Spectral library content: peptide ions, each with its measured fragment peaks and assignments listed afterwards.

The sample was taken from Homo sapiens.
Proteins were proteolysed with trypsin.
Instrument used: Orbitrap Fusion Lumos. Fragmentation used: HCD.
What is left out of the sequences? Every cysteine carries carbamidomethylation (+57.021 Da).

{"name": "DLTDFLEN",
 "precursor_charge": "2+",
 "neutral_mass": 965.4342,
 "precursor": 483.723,
 "peak_list": [[110.071,44],[120.081,223,"F immonium"],[133.061,999,"y1"],[183.113,46],[199.071,56,"internal-TD-H2O"],[201.123,744,"a2"],[215.139,68,"internal-LT"],[217.082,88,"internal-TD"],[226.082,78],[227.066,313],[229.118,245,"b2"],[233.165,104,"internal-FL-CO"],[235.107,60,"internal-DF-CO"],[243.134,153,"internal-LE"],[244.093,338,"y2-H2O"],[261.159,87,"internal-FL"],[262.103,92,"y2"],[263.103,106,"internal-DF"],[312.155,90,"b3-H2O"],[330.165,114,"b3"],[355.197,47],[358.159,53,"y3-NH3"],[364.150,266,"internal-TDF"],[376.186,137,"internal-DFL"],[390.205,40,"internal-FLE"],[427.182,105,"b4-H2O"],[432.212,51],[445.192,184,"b4"],[449.239,60],[477.234,95,"internal-LTDF"],[479.176,53],[505.228,61,"y4-NH3"],[513.257,48],[546.253,49],[564.267,82,"a5"],[574.250,119,"b5-H2O"],[592.261,158,"b5"],[687.333,75,"b6-H2O"],[780.448,57],[853.430,61]]}
How sure: firm

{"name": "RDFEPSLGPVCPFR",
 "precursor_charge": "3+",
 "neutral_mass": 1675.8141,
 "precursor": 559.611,
 "peak_list": [[120.081,116,"F immonium"],[136.076,109],[143.118,309],[171.113,231],[187.144,999],[215.139,543],[219.149,120],[243.134,103],[270.181,184],[388.199,165,"y6²⁺"],[390.203,100],[419.239,115,"y3"],[456.256,165],[466.229,120],[548.246,195,"b4"],[579.271,273,"y4"],[586.254,163],[587.258,205],[670.352,154],[678.339,110,"y5"],[699.339,163],[700.342,276],[701.336,118],[704.345,209],[714.321,229,"b6-H2O"],[732.331,267,"b6"],[775.393,313,"y6"],[782.409,108],[783.412,218],[790.394,142],[791.379,559],[799.395,154],[817.420,118],[832.414,337,"y7"],[846.409,175],[847.410,512],[902.437,182,"b8"],[903.482,223],[904.464,876],[946.479,138]]}
How sure: firm